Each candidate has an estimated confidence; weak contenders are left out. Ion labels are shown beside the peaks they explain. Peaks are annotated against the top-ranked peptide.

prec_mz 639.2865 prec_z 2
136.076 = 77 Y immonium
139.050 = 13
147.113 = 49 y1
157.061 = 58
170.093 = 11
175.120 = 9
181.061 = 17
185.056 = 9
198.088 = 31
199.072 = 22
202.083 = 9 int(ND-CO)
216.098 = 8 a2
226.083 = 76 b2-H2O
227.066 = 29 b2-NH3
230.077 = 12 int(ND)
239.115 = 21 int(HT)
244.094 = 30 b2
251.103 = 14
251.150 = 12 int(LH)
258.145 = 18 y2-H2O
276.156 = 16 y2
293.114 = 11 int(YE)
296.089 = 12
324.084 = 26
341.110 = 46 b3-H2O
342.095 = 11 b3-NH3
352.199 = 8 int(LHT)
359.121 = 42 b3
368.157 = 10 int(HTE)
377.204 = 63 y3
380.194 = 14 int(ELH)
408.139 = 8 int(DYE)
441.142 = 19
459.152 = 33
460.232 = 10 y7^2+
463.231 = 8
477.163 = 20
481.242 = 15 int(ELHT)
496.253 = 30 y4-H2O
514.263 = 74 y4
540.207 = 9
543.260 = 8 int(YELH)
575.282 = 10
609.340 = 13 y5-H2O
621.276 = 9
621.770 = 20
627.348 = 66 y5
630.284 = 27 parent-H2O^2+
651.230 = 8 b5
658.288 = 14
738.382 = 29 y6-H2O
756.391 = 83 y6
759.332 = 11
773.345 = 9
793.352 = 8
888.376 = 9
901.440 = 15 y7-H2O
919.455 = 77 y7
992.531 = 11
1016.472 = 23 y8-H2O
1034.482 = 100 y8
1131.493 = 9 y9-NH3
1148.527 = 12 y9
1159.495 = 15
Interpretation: (ac)-SNDYELHTEK [85%]; anything else [15%]
PTMs: acetylation on the N-terminus | Chemical formula: C54H80N14O22 | Explained intensity: 73% | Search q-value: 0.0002 | Neutral mass: 1276.558 Da | Order taken from the database: none

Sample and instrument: The biological material was derived from Bombyx mori. Peptides were produced with trypsin as the protease. Acquired on Orbitrap Exploris 480 with HCD.